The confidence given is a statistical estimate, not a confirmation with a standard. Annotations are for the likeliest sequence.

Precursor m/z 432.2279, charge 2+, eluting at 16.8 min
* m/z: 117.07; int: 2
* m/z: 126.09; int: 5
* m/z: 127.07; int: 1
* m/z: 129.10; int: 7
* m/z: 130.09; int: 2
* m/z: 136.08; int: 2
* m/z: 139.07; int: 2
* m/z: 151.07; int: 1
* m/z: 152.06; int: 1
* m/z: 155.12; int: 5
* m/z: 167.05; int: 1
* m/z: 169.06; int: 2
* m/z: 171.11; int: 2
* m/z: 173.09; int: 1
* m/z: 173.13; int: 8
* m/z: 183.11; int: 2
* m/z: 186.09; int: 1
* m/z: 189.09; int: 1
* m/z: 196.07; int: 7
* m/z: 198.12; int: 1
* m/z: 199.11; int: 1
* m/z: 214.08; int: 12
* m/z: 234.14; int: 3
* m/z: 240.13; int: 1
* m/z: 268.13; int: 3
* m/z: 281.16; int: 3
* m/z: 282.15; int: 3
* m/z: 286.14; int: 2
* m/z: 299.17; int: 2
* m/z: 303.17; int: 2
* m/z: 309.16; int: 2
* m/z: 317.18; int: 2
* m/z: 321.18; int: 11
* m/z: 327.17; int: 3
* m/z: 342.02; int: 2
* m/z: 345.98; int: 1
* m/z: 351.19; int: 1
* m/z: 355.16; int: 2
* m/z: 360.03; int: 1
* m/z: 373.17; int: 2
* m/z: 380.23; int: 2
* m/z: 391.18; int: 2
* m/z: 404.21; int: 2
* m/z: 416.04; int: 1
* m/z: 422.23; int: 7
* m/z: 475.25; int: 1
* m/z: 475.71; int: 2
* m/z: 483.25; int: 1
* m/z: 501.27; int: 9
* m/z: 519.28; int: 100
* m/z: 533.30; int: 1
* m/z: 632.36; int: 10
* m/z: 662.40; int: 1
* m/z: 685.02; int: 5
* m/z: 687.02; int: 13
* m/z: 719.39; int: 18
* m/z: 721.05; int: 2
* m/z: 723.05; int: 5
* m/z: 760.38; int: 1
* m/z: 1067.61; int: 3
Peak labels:
234.14  y2 +SK
321.18  y3 +S
422.23  y4 +T
519.28  y5 +P
632.36  y6 +L
719.39  y7 +S
129.10  y1-H2O
130.09  y1-NH3
303.17  y3-H2O
404.21  y4-H2O
501.27  y5-H2O
351.19  y7-H2O++
214.08  b3-H2O
327.17  b4-H2O
117.07  a2
171.11  int PT-CO
189.09  int TS
199.11  int PT
268.13  int PTS-H2O
286.14  int PTS
373.17  int PTSS
Proposed sequence: GSSLPTSSK
P(correct): 99%
Modifications: none | Mass error: +1.9 ppm | Bonds covered: 6 of 8 | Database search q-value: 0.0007 | Source protein: Golgi resident protein GCP60 (ACBD3, Q9H3P7) | Precursor neutral mass: 862.441 Da

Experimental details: Material from Homo sapiens was analysed. Conditions of this sample: material: primary tumor tissue (sigmoid colon); clinical group: colon adenocarcinoma; extract: HLA class I peptides (W6/32 immunoprecipitation). Protease treatment was omitted before the peptides were measured. MS used: Orbitrap Ascend.